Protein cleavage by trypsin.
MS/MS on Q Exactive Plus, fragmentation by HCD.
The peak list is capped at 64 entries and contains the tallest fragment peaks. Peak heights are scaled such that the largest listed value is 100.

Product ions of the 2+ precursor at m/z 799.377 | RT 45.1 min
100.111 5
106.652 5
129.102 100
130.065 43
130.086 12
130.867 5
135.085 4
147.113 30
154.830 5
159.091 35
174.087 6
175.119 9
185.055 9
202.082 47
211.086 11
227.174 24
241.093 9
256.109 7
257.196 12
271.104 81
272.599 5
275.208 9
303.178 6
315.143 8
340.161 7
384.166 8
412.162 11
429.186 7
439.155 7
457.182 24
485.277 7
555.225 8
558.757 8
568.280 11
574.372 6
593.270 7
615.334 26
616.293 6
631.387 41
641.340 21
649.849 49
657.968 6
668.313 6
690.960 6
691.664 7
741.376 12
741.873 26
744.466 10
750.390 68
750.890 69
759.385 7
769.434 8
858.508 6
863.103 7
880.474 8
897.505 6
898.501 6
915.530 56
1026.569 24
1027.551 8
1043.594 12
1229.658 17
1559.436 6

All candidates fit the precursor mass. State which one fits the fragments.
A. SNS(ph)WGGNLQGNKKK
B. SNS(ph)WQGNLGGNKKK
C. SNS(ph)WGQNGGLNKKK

Chosen: B (SNS(ph)WQGNLGGNKKK). The counts of b and y ions that match are 7 for A, 11 for B and 8 for C.

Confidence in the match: firm, 99%
What each peak is: y(1) 147.113, y(2) 275.208, y(5) 574.372, y(6) 631.387, y(7) 744.466, y(8) 858.508, y(9) 915.530, y(10) 1043.594, y(11) 1229.658, y(11)^2+ 615.334, b(2) 202.082, y(1)-H2O 129.102, y(1)-NH3 130.086, y(2)-H2O 257.196, y(9)-NH3 898.501, y(10)-NH3 1026.569, y(12)-H3PO4^2+ 649.849, b(2)-NH3 185.055, b(3)-H3PO4 271.104, b(4)-H3PO4 457.182, a(2) 174.087, precursor-H3PO4^2+ 750.390, internal WQ 315.143, Imm-W 159.091, precursor-H3PO4^2+ isotope 750.890